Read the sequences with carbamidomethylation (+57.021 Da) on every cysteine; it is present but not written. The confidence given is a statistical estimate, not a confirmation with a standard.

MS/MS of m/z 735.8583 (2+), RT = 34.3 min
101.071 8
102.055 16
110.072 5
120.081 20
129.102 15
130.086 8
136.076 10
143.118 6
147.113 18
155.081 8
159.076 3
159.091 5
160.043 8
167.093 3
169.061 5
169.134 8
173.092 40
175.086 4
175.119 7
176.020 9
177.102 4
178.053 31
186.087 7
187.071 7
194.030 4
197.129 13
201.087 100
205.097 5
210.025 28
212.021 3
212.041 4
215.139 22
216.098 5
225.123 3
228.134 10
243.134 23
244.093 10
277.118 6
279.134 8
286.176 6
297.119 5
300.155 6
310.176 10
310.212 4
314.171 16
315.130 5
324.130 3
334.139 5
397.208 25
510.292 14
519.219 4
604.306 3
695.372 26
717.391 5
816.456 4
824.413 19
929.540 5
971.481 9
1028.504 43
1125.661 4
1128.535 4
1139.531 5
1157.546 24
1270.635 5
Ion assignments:
147.113,y1
310.176,y2
397.208,y3
510.292,y4
695.372,y6
824.413,y7
971.481,y8
1028.504,y9
1157.546,y10
1270.635,y11
201.087,b2
314.171,b3
129.102,y1-H2O
130.086,y1-NH3
1139.531,y10-H2O
173.092,a2
286.176,a3
159.076,int(EG-CO)
169.061,int(EG-H2O)
177.102,int(GF-CO)
186.087,int(GQ)
187.071,int(EG)
205.097,int(GF)
215.139,int(EI-CO)
225.123,int(EI-H2O)
243.134,int(EI)
277.118,int(FE)
297.119,int(EGQ-H2O)
300.155,int(IEG)
315.130,int(EGQ)
334.139,int(EGF)
101.071,imm. Q
102.055,imm. E
120.081,imm. F
136.076,imm. Y
Interpretation: AEIEGFEGQISYK
Posterior probability: 0.99
Modified residues: none | Formula: C66H99N15O23 | Calculated mass: 1469.7038 Da | Precursor error: -1.2 ppm | Intensity explained: 71% | Measured neutral mass: 1469.702 Da | Order taken from the database: A1-E2, G8-Q9

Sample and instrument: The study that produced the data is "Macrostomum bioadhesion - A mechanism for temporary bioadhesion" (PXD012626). The sample derives from Macrostomum lignano. The sample: strain: DV1; material: adhesive footprints. The proteins underwent trypsin digestion. Fragmentation: HCD; instrument: Q Exactive.